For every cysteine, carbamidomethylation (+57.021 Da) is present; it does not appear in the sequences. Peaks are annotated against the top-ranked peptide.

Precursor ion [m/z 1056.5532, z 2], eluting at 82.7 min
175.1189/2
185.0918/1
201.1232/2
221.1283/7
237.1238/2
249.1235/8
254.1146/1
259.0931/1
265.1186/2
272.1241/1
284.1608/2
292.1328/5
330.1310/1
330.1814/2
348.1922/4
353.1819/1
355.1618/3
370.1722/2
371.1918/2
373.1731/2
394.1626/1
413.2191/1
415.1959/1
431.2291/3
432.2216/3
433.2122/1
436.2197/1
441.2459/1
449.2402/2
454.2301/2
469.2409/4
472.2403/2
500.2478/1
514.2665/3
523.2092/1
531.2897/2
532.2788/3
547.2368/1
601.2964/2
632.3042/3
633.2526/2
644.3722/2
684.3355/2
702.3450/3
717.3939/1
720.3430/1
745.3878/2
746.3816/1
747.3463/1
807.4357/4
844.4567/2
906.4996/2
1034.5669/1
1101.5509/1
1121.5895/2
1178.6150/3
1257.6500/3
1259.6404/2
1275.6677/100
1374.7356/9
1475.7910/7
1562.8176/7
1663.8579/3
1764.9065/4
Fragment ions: y1 at 175.1189; y3 at 432.2216; y4 at 531.2897; y5 at 644.3722; y6 at 807.4357; y7 at 906.4996; y8 at 1034.5669; y9 at 1121.5895; y10 at 1178.6150; y11 at 1275.6677; y12 at 1374.7356; y13 at 1475.7910; y14 at 1562.8176; y15 at 1663.8579; y16 at 1764.9065; b2 at 249.1235; b3 at 348.1922; b4 at 449.2402; y3-NH3 at 415.1959; y4-NH3 at 514.2665; y11-H2O at 1257.6500; b3-H2O at 330.1814; b4-H2O at 431.2291; b5-H2O at 532.2788; a2 at 221.1283; VT internal at 201.1232; PGSQ internal at 370.1722; PGSQV internal at 469.2409; PGSQVY internal at 632.3042
Candidate sequences:
* TFVTTSTVPGSQVYLVQER, 0.99
Modified residues: none
Chemical formula: C94H150N24O31
Monoisotopic mass: 2111.0899 Da
Error: +0.9 ppm
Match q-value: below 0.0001
Observed mass: 2111.092 Da
Order taken from the database: T1-F2, Q17-E18

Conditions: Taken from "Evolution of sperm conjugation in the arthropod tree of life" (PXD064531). The study traces how sperm conjugation evolved across arthropods and uses comparative proteomics of spermatostyles (sperm conjugate structures) from true bugs to test for molecular convergence with beetles. Spermatostyles pooled from several males were prepared in two replicate samples per species, each split into four gel slices. Sample details: organism: Cuerna striata; material: spermatostyles (pooled from several males); extract: SDS-PAGE gel slice, in-gel tryptic digest; fraction: gel slice 2. Proteolysis: trypsin. Measured on Orbitrap Fusion Lumos.